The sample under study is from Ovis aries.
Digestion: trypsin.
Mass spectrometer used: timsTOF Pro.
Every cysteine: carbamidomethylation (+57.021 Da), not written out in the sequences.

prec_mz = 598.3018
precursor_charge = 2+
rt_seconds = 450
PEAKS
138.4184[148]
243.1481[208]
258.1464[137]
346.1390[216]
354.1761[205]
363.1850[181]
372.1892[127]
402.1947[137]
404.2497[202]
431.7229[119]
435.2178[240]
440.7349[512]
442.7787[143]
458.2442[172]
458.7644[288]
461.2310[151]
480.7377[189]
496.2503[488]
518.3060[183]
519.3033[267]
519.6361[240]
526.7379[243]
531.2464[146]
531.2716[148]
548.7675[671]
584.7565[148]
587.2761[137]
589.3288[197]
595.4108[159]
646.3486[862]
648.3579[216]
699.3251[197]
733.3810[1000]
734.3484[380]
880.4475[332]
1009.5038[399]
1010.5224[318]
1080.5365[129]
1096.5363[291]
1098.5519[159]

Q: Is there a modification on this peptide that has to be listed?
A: No.

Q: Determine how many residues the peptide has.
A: The peptide has 11 residues.

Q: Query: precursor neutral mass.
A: With 1.00728 as the proton mass, (m/z − 1.00728) × 2 = 1194.589 Da.

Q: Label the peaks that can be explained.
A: 404.2497: y3 +KEK, 589.3288: y5 +AN, 646.3486: y6 +G, 733.3810: y7 +S, 880.4475: y8 +F, 440.7349: y8^2+, 1009.5038: y9 +E, 1096.5363: y10 +S, 548.7675: y10^2+, 258.1464: y2-H2O, 431.7229: y8-H2O^2+, 496.2503: y9-H2O^2+, 354.1761: int NKE-H2O, 372.1892: int NKE

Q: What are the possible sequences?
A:
  VSEFSGANKEK [almost certain]

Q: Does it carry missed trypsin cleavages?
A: The enzyme failed to cut after K9, giving a count of 1.